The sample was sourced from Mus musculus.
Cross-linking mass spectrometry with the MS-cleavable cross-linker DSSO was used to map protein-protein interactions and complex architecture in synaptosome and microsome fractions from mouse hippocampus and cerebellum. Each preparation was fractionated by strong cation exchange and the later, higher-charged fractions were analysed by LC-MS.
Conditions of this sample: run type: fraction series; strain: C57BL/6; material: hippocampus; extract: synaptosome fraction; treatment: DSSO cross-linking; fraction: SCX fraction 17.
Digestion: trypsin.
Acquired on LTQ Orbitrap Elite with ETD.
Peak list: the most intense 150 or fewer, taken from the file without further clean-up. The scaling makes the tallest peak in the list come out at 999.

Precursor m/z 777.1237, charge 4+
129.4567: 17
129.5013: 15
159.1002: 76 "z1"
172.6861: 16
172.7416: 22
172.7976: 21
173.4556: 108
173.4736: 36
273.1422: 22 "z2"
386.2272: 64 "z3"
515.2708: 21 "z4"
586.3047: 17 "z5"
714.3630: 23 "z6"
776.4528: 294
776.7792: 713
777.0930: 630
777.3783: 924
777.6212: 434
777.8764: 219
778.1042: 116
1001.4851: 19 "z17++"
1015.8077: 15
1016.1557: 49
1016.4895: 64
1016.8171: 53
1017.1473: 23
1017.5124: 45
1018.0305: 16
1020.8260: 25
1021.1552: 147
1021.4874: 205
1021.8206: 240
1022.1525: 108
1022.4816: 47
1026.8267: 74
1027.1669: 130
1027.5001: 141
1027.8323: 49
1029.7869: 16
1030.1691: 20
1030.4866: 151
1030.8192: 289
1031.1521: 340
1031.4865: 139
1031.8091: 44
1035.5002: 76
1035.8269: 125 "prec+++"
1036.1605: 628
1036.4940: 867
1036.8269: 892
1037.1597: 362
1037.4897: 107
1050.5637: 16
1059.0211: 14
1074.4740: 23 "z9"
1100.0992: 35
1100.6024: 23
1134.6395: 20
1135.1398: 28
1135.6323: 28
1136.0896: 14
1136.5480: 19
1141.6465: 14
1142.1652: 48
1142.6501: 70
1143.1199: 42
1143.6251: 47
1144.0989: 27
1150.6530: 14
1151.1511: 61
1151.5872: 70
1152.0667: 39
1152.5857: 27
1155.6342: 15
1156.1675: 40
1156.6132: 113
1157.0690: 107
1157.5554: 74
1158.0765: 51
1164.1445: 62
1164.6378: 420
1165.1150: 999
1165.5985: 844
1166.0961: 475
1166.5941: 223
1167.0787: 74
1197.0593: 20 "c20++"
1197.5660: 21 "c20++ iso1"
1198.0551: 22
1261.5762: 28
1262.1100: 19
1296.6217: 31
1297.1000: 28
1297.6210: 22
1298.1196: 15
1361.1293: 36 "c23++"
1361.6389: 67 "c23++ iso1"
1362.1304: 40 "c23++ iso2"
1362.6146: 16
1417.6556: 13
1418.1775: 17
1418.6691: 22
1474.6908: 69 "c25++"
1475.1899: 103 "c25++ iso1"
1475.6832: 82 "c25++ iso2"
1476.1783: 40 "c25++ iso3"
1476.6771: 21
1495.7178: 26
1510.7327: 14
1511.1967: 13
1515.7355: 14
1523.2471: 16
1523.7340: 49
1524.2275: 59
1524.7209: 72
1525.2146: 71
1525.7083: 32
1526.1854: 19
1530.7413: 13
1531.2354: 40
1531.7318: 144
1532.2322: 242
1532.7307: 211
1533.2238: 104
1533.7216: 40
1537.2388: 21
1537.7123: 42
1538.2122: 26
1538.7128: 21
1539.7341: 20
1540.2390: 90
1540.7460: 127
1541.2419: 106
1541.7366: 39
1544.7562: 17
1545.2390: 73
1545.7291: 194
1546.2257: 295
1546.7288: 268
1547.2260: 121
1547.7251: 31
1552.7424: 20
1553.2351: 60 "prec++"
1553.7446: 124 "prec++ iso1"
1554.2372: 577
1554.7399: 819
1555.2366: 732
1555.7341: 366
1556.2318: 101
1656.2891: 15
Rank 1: TQMLDQEELLASTRRDQDNMQAELNR [fairly high, 90%]
PTMs: none
Molecular formula: C124H209N41O48S2
Monoisotopic mass: 3104.4615 Da
Explained intensity: 5%